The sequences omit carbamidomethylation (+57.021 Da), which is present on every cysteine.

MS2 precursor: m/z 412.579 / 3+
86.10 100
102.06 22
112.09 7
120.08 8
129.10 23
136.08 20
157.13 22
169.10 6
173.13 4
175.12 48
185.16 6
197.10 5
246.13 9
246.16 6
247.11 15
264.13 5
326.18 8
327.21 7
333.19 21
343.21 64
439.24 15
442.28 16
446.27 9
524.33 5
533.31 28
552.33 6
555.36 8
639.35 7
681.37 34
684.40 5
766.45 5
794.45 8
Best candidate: GRPGALELVPAR
Certainty: almost certain
Not ruled out: none found
Modified residues: none
Matched intensity: 66%
Measured neutral mass: 1234.715 Da
Residues the ladder does not order: G1-A5
Assignments: 175.12 (y1); 246.16 (y2); 343.21 (y3); 442.28 (y4); 555.36 (y5); 684.40 (y6); 439.24 (b5); 552.33 (b6); 681.37 (b7); 794.45 (b8); 326.18 (y3-NH3); 197.10 (b2-NH3); 524.33 (a6); 169.10 (int. PA); 86.10 (imm L/I); 102.06 (imm E); 112.09 (imm R-NH3)

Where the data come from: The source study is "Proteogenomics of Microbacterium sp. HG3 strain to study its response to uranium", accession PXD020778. The origin of the sample is Microbacterium sp. Sample details: strain: HG3. The protein sample was treated with trypsin for digestion. Instrument: Q Exactive HF.